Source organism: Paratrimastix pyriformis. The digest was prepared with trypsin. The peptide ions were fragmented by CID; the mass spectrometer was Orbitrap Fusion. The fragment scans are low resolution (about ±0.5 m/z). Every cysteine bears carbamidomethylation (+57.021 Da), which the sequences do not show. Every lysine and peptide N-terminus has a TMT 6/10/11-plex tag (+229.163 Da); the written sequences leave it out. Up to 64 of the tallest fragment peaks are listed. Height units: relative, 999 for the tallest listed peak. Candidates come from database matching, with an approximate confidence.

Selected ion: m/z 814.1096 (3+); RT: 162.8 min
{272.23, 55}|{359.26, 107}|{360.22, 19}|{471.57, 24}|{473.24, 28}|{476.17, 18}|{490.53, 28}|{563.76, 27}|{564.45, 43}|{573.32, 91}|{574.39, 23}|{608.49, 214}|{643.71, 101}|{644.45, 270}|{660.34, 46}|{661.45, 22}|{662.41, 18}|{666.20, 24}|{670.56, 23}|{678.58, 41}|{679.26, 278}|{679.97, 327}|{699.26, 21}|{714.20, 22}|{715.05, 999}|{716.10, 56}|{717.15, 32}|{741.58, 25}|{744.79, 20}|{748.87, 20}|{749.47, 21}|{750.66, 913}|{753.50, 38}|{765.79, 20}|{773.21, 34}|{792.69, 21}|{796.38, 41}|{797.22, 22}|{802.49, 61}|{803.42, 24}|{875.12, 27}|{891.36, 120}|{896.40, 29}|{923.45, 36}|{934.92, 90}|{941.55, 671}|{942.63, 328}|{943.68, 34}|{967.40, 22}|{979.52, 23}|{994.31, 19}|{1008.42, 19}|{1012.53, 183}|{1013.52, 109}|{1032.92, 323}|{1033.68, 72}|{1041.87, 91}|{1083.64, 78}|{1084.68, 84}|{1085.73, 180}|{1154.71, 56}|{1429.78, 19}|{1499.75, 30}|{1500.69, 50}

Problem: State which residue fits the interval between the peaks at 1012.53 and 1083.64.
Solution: The distance between the peaks is 71.11, which fits the residue mass of alanine (A), 71.04.

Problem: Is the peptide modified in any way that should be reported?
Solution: No, nothing to report.

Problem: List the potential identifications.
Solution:
1. FVDASFTFAAAAAPAISTLSPR [99%]

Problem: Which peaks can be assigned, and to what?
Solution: 272.23 y2; 359.26 y3; 573.32 y5; 660.34 y6; 941.55 y9; 1012.53 y10; 1083.64 y11; 1154.71 y12; 773.21 y16²⁺; 749.47 b5; 896.40 b6; 608.49 b9²⁺; 679.26 b11²⁺; 715.05 b12²⁺; 1499.75 b13; 750.66 b13²⁺; 891.36 b16²⁺; 934.92 b17²⁺; 1041.87 b19²⁺; 644.45 b4-H2O; 979.52 b7-H2O; 670.56 b11-H2O²⁺; 741.58 b13-H2O²⁺; 1032.92 y21²⁺ or b19-H2O²⁺; 360.22 y3 iso1; 574.39 y5 iso1; 661.45 y6 iso1; 942.63 y9 iso1; 1013.52 y10 iso1

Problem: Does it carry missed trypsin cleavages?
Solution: None.

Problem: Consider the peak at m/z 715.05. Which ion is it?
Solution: The peak at m/z 715.05 is assigned to b12²⁺, which represents the first 12 residues (FVDASFTFAAAA), charge 2+.

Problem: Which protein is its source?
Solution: Phospholipase D (PAPYR_1545, A0ABQ8URV9), residues 2159 to 2180.

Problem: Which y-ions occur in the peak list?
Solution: y2, y3, y5, y6, y9, y10, y11, y12 and y16.